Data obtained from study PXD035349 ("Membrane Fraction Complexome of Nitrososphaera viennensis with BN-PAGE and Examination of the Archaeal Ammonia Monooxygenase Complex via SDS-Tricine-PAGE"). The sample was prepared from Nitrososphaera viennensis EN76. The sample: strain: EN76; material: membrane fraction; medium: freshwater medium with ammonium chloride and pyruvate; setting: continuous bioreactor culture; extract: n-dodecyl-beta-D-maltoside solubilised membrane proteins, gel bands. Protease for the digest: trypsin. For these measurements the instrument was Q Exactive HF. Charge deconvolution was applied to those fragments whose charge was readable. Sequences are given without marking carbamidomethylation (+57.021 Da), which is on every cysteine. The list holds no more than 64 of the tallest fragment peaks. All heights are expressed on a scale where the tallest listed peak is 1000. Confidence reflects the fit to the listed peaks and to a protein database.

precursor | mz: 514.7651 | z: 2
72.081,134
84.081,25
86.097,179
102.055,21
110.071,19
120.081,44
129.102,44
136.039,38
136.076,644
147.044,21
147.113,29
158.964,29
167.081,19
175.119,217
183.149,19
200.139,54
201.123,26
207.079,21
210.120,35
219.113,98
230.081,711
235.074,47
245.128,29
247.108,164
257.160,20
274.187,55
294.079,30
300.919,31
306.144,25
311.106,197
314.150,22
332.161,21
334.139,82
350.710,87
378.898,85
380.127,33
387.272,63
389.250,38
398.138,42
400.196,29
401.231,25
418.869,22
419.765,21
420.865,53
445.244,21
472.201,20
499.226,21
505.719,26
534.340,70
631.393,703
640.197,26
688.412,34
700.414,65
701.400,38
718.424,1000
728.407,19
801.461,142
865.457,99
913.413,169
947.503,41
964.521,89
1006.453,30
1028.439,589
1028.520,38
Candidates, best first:
- YM(+15.99)SPFIVR (prob. 99%)
Modified residues: oxidation on M2 | Molecular formula: C48H73N11O12S | Cleavages seen: 7 of 7 | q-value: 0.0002 | Organism: Nitrososphaera viennensis
Peak identities: 72.081 [imm. V]; 86.097 [imm. L/I]; 120.081 [imm. F]; 136.076 [imm. Y]; 175.119 [y1]; 207.079 [internal M(+15.99)S-CO]; 235.074 [internal M(+15.99)S]; 245.128 [internal PF]; 247.108 [b2-CH4SO]; 257.160 [y2-NH3]; 274.187 [y2]; 311.106 [b2]; 314.150 [internal SPF-H2O]; 332.161 [internal SPF]; 334.139 [b3-CH4SO]; 350.710 [y6-H2O 2+]; 380.127 [b3-H2O]; 387.272 [y3]; 398.138 [b3]; 445.244 [internal SPFI]; 534.340 [y4]; 631.393 [y5]; 700.414 [y6-H2O]; 701.400 [y6-NH3]; 718.424 [y6]; 801.461 [y7-CH4SO]; 865.457 [y7]; 1028.520 [prec]